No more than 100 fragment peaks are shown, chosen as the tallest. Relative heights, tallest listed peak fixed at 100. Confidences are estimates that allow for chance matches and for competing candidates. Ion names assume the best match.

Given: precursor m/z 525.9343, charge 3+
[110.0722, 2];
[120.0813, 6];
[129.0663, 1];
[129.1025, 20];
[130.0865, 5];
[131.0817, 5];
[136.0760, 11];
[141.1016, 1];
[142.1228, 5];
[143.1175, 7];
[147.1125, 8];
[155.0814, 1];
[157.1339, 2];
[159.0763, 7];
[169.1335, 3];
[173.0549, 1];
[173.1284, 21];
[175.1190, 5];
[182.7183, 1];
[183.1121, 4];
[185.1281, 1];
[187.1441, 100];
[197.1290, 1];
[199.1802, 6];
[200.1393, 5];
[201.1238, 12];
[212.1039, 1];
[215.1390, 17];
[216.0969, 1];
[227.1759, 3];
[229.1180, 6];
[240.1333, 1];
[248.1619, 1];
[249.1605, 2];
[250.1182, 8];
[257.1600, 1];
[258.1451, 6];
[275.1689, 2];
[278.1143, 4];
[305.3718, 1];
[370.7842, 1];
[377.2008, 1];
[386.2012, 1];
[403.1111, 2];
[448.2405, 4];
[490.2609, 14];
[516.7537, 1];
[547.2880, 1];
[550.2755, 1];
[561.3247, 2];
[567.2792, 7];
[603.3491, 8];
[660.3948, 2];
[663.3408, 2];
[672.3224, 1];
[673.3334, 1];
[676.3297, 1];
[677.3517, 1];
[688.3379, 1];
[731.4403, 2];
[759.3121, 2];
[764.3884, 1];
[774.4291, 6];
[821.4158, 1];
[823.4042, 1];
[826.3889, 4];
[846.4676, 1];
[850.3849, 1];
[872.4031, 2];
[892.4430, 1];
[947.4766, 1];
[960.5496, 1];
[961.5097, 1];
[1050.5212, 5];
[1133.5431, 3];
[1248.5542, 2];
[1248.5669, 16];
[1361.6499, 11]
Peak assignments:
129.10 → y1-18
130.09 → y1-17
147.11 → y1
173.05 → int DG
173.13 → int IS-28
183.11 → int IS-18
187.14 → a2
197.13 → b2-18
199.18 → int IL-28
201.12 → int IS
215.14 → b2
216.10 → int SQ
227.18 → int IL
229.12 → int LD
257.16 → y2-18
258.15 → y2-17
275.17 → y2
386.20 → y3-17
403.11 → int DGDD
490.26 → y4
567.28 → y10^2
603.35 → y5
672.32 → y12-18^2
731.44 → y6
846.47 → y7
1133.54 → y10
1248.57 → y11
1361.65 → y12
Putative peptide: TILDGDDDKISQQK
How sure: 0.99
Elemental formula: C65H110N18O27; Calculated mass: 1574.7788 Da; Matched intensity: 68%; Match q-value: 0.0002; Stretches of unproven order: T1-I2, G5-D7, S11-Q12

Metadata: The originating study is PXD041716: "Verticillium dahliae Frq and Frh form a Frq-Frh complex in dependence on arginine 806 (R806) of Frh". The sample analysed here came from Verticillium dahliae JR2. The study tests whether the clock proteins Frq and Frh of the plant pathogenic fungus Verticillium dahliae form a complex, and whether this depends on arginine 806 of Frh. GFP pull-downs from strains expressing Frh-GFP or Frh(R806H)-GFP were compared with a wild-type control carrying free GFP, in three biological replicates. Sample details: strain: JR2; material: mycelium; medium: simulated xylem medium; time: 2 days; extract: GFP pull-down eluate. The digestion used trypsin. Tandem mass spectra were obtained on Q Exactive HF. The peak lists were processed by MaxQuant, which moves fragments of known charge to their 1+ m/z.